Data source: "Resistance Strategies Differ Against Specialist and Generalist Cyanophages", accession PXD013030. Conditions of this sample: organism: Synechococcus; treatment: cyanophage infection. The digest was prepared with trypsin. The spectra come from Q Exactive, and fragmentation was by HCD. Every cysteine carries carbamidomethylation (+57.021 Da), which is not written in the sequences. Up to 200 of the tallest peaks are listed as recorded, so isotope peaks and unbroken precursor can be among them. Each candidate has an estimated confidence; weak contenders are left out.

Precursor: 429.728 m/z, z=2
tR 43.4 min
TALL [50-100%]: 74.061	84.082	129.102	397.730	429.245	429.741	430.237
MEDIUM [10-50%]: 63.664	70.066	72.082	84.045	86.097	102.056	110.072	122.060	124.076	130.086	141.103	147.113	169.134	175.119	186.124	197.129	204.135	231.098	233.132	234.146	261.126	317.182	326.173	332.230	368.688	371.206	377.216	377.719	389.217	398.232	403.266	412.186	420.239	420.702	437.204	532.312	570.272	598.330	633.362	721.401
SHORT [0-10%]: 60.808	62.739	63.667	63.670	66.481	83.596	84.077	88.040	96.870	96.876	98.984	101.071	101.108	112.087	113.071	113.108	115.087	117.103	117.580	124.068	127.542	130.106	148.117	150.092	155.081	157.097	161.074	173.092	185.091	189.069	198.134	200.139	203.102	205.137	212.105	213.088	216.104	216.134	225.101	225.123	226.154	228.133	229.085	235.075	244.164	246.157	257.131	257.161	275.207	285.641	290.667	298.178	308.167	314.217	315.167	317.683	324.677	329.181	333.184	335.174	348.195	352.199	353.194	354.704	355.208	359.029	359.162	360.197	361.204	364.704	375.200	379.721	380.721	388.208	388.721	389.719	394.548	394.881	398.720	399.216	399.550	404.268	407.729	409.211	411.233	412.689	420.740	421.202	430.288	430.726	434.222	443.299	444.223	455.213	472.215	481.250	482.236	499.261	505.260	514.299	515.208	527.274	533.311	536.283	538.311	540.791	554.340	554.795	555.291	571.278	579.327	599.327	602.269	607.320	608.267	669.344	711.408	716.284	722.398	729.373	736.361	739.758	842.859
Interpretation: M[Oxidation]LVQHSK
Certainty: 99%
Modified residues: oxidation on M1
Elemental formula: C36H63N11O11S
Monoisotopic mass: 857.4429 Da
Share of listed intensity explained: 33%
Backbone bonds with an ion: 6 of 6
Fragment annotation: 147.113 y1 +K; 234.146 y2 +S; 371.206 y3 +H; 499.261 y4 +Q; 598.330 y5 +V; 711.408 y6 +L; 261.126 b2 +M[Oxidation]L; 360.197 b3 +V; 129.102 y1-18; 130.086 y1-17; 216.134 y2-18; 353.194 y3-18; 481.250 y4-18; 482.236 y4-17; 290.667 y5-18^2; 197.129 b2-64; 233.132 a2; 397.730 p-64^2; 72.082 immonium V; 84.045 immonium Q-17; 84.082 immonium K-17; 86.097 immonium L/I; 101.071 immonium Q; 101.108 immonium K; 110.072 immonium H; 130.106 y1-18 isotope; 148.117 y1 isotope; 198.134 b2-64 isotope; 398.232 p-64^2 isotope